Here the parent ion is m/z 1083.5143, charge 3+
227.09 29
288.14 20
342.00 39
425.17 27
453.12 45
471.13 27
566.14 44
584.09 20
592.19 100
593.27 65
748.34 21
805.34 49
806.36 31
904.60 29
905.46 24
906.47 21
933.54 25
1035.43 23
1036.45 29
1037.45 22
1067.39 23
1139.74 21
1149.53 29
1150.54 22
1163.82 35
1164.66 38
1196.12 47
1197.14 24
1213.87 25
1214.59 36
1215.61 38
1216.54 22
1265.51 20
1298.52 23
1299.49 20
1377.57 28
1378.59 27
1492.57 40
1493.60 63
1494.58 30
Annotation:
592.19  y(5)
748.34  y(7)
805.34  y(8)
904.60  y(9)
1067.39  y(10)
1214.59  y(11)
1036.45  b(10)
1149.53  b(11)
1377.57  b(13)
1492.57  b(14)
806.36  y(8) iso1
1037.45  b(10) iso1
1150.54  b(11) iso1
1378.59  b(13) iso1
ID: KGEFSGDDSLLDLDPEDTVFYVGGVPSNFK with an M+1 precursor
Estimated confidence: 55%
Runners-up: something else (45%)

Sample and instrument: Organism(s): Homo sapiens. Experimental condition: material: skeletal muscle biopsy; clinical group: healthy (no neuromuscular disorder); extract: whole tissue protein lysate, tryptic digest. Protein digestion was performed with trypsin. MS2 spectra: HCD, acquired on Orbitrap Fusion Lumos. Fragments were measured at unit resolution, so match them within 0.5 m/z.